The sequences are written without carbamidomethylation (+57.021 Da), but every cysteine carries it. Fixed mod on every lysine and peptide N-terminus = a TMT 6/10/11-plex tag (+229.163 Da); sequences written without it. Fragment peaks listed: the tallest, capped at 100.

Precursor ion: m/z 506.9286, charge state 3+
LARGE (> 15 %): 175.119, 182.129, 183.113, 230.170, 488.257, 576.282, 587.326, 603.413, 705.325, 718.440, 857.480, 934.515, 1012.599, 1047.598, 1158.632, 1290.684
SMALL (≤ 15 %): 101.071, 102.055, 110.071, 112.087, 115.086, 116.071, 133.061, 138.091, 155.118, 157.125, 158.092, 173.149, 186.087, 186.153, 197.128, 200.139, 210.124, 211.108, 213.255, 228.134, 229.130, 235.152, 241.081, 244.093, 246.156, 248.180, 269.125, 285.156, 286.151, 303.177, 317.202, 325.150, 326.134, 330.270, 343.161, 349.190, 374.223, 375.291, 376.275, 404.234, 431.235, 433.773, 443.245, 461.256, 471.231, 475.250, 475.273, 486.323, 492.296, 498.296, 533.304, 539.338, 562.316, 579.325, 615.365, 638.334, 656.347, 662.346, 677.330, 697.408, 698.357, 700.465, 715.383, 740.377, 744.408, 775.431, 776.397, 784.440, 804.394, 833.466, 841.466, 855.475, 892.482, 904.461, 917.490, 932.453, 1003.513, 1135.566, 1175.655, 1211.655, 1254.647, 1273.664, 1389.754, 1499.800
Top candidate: SGSDEVQVGQQR
ID confidence: confident, 99%
PTMs: only the fixed ones | Chemical formula: C58[13C]4H104N19[15N]O24 | Theoretical neutral mass: 1517.7637 Da | Bonds covered: 11 of 11 | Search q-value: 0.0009 | Protein match: Complement C3 (C3, P01024) | Species: Homo sapiens
Assigned peaks:
ion	m/z
imm. Q	101.071
imm. E	102.055
imm. R-NH3	112.087
y1-NH3	158.092
y1	175.119
intact tag	230.170
QVG internal	285.156
y2-NH3	286.151
y2	303.177
b1	317.202
b2	374.223
y3	431.235
b3-H2O	443.245
b3	461.256
y4-NH3	471.231
y4	488.257
b4	576.282
y5	587.326
a5	677.330
y6-NH3	698.357
b5	705.325
y6	715.383
a6	776.397
b6	804.394
a7	904.461
b7	932.453

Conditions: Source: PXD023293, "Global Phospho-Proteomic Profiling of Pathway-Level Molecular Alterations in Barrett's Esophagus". The analysed material came from Homo sapiens. Sample details: material: esophageal biopsy; multiplexed: Barrett's esophagus, paired adjacent normal and non-Barrett's control biopsies. Enzymatic digestion was performed using trypsin. The peptides were measured on Q Exactive HF-X. Where isotope peaks gave a fragment's charge, it was converted to its singly charged m/z.